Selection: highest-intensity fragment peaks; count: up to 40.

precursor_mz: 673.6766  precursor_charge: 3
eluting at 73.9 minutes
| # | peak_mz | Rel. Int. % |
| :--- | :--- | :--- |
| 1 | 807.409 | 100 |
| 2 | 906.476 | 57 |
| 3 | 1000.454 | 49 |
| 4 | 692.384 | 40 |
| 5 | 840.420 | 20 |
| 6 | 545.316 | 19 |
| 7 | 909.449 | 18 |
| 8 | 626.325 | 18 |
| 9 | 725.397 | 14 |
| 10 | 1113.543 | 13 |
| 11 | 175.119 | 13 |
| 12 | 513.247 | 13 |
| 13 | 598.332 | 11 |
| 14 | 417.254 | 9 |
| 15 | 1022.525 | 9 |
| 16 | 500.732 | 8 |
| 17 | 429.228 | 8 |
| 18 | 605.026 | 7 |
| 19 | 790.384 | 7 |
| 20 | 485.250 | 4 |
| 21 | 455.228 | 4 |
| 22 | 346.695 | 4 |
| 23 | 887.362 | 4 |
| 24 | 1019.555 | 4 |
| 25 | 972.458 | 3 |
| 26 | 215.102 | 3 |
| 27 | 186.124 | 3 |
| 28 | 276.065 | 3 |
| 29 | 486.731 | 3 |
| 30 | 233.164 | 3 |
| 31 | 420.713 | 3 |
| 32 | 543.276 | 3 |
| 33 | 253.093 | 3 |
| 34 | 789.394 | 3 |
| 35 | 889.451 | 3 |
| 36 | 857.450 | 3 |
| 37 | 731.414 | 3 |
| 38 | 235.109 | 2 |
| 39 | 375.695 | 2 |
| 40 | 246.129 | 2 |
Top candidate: LFDHIVDC[Carbamidomethyl]IVDFQK[GG]R
Posterior probability: 99%
Modifications: carbamidomethylation on C8 and a diglycine remnant of ubiquitin on K14
Error: +1.8 ppm
Explained intensity: 86%
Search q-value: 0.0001
Species: Mus musculus
Measured neutral mass: 2018.008 Da
Peak labels: y(5) = 807.409 | y(6) = 906.476 | b(8) = 1000.454 | y(4) = 692.384 | b(7) = 840.420 | y(3) = 545.316 | b(5) = 626.325 | b(6) = 725.397 | b(9) = 1113.543 | y(1) = 175.119 | b(4) = 513.247 | a(5) = 598.332 | y(2) = 417.254 | b(8)++ = 500.732 | y(5)-NH3 = 790.384 | a(4) = 485.250 | y(4)++ = 346.695 | y(7) = 1019.555 | a(8) = 972.458 | internal VD = 215.102 | internal DC[Carbamidomethyl] = 276.065 | a(2) = 233.164 | b(7)++ = 420.713 | internal DH = 253.093 | y(5)-H2O = 789.394 | y(6)-NH3 = 889.451

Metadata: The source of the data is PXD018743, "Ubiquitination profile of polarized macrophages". Sample: Mus musculus. Recorded for this sample: material: macrophages; treatment: vehicle (PBS); extract: K-ε-GG ubiquitin remnant peptide enrichment. Digestion protease: trypsin. Spectra from Q Exactive, fragmentation method HCD.